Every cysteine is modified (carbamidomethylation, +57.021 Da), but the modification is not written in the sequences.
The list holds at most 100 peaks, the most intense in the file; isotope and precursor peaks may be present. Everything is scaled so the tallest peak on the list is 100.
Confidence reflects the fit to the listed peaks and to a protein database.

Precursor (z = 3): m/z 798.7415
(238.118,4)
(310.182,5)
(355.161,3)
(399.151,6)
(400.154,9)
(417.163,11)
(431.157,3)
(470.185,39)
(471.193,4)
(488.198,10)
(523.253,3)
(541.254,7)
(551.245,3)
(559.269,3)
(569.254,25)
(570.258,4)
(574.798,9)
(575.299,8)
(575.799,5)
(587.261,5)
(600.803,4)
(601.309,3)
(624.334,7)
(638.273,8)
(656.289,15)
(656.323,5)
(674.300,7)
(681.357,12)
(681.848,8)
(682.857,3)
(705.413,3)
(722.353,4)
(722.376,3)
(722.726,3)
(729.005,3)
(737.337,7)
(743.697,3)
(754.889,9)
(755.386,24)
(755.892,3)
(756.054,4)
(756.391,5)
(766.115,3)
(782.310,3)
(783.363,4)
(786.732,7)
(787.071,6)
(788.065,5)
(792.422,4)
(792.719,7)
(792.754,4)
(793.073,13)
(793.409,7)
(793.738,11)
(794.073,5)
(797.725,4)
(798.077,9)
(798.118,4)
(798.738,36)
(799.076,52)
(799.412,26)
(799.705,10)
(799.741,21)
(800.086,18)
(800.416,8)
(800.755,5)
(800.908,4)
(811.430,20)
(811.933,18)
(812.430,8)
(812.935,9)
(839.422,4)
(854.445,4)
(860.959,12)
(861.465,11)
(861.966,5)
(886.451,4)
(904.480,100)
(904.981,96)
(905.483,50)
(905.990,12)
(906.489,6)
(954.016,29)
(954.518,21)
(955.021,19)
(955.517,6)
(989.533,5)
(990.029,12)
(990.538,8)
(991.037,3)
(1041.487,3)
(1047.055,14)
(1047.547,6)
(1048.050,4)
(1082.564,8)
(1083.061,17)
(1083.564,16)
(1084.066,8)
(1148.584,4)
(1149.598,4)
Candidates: {"ETADAVSVLFNVPEQLKQDYK": "almost certain"}
Error: -3.7 ppm
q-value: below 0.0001
Assignments:
310.182 y2
681.357 y5
1148.584 y9
574.798 y9^2
624.334 y10^2
754.889 y12^2
811.430 y13^2
860.959 y14^2
904.480 y15^2
954.016 y16^2
989.533 y17^2
1047.055 y18^2
1082.564 y19^2
417.163 b4
488.198 b5
587.261 b6
674.300 b7
886.451 b9
399.151 b4-H2O
470.185 b5-H2O
569.254 b6-H2O
656.289 b7-H2O
559.269 a6
793.073 precursor-NH3^3
798.738 precursor^3
355.161 internal PEQ
471.193 b5-H2O 13C
570.258 b6-H2O 13C
575.299 y9^2 13C
575.799 y9^2 13C2
793.409 precursor-NH3^3 13C
793.738 precursor-NH3^3 13C2
794.073 precursor-NH3^3 13C3
799.076 precursor^3 13C
799.412 precursor^3 13C2
799.741 precursor^3 13C3
811.933 y13^2 13C
812.430 y13^2 13C2
812.935 y13^2 13C3
861.465 y14^2 13C
861.966 y14^2 13C2
904.981 y15^2 13C
905.483 y15^2 13C2
905.990 y15^2 13C3
954.518 y16^2 13C
955.021 y16^2 13C2
955.517 y16^2 13C3
990.029 y17^2 13C
990.538 y17^2 13C2
991.037 y17^2 13C3
1047.547 y18^2 13C
1048.050 y18^2 13C2
1083.061 y19^2 13C
1083.564 y19^2 13C2
1084.066 y19^2 13C3

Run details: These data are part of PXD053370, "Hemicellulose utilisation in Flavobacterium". Species: Flavobacterium sp. F52. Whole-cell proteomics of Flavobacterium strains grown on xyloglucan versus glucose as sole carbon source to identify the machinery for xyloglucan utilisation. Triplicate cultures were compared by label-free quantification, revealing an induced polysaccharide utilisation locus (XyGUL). Digest: trypsin. The spectra were recorded on Orbitrap Fusion.